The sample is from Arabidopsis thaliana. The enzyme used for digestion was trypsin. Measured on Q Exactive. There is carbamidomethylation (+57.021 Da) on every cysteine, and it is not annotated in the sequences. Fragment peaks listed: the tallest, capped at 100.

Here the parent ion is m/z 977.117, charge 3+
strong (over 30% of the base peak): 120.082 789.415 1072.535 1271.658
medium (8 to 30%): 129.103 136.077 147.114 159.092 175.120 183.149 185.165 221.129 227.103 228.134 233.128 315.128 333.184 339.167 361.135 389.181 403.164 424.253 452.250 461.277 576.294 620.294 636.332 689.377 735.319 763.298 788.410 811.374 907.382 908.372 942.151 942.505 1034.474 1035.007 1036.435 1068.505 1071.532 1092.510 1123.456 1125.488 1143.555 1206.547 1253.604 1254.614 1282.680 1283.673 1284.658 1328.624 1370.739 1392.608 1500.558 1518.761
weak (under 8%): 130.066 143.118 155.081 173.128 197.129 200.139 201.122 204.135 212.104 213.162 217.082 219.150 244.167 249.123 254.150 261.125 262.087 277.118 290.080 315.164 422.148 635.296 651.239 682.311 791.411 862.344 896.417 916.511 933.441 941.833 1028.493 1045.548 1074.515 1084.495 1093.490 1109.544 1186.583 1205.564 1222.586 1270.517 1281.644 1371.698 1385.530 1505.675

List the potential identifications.
GSDTCELVFENCFVPEENILDKEGK
P(correct): 0.99

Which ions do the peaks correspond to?
- 147.114: y1
- 204.135: y2
- 461.277: y4
- 576.294: y5
- 689.377: y6
- 916.511: y8
- 1045.548: y9
- 1271.658: y11
- 636.332: y11^2
- 1370.739: y12
- 896.417: y15^2
- 1034.474: y17^2
- 361.135: b4
- 763.298: b7
- 862.344: b8
- 129.103: y1-18
- 315.164: y3-18
- 1254.614: y11-17
- 403.164: internal-CEL
- 422.148: internal-NCF
- 120.082: imm F

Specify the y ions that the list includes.
y1, y2, y4, y5, y6, y8, y9, y11, y12, y15 and y17.